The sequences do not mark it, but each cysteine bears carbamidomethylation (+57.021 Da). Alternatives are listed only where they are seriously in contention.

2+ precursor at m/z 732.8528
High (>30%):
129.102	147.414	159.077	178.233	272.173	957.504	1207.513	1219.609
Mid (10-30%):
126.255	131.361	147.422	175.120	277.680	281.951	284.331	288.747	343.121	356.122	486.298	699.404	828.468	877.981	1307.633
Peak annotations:
175.120 → y1
272.173 → y2
486.298 → y4
699.404 → y6
828.468 → y7
957.504 → y8
1219.609 → y10
159.077 → b2
343.121 → b4-H2O
Putative IDs:
  SASDFEENVTIPR | 99%
Monoisotopic mass: 1463.6892 Da; Species: Trichoplusia ni; Observed mass: 1463.691 Da; Termini: one end was not made by the enzyme

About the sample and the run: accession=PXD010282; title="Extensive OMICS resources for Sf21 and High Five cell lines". Species listed for the study: Spodoptera frugiperda and Trichoplusia ni. Sample details: strain: High Five; material: cells; extract: tryptic peptides, high pH reversed-phase prefractionated; method: MaxQuant Andromeda peak list, HCD FTMS. Proteolysis: trypsin. Multiply charged fragments may be listed at their singly charged m/z, since the data were charge-deconvoluted.